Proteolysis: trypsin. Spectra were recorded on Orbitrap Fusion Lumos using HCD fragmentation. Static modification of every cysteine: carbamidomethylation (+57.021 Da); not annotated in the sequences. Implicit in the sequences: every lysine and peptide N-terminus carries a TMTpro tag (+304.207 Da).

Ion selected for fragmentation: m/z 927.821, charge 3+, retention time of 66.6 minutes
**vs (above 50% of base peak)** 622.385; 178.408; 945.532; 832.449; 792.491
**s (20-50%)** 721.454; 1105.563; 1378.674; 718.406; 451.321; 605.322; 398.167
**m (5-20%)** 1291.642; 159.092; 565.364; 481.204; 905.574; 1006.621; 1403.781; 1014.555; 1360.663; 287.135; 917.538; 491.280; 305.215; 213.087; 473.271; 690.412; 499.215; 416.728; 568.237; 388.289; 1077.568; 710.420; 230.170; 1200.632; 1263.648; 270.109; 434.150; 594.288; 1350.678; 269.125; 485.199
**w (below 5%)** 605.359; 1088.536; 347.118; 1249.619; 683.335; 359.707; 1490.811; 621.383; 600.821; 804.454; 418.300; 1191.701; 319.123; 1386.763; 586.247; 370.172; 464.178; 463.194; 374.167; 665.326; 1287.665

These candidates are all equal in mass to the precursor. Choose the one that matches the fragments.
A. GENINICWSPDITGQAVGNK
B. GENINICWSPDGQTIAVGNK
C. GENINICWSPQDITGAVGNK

B fits best. Matched b and y ions: 16 for A, 18 for B and 15 for C.

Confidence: 99%
What each peak is:
451.321: y1
565.364: y2
622.385: y3
721.454: y4
792.491: y5
905.574: y6
1006.621: y7
1191.701: y9
1403.781: y11
1490.811: y12
491.280: b2
605.322: b3
718.406: b4
832.449: b5
945.532: b6
1105.563: b7
1291.642: b8
1378.674: b9
605.359: y3-NH3
1386.763: y11-NH3
473.271: b2-H2O
1088.536: b7-NH3
1360.663: b9-H2O
690.412: a4
804.454: a5
917.538: a6
1077.568: a7
1263.648: a8
1350.678: a9
213.087: internal PD
269.125: internal GQT-H2O
270.109: internal PDG
287.135: internal GQT
319.123: internal CW-CO
347.118: internal CW
398.167: internal PDGQ
434.150: internal CWS
499.215: internal PDGQT
159.092: immonium W
305.215: whole tag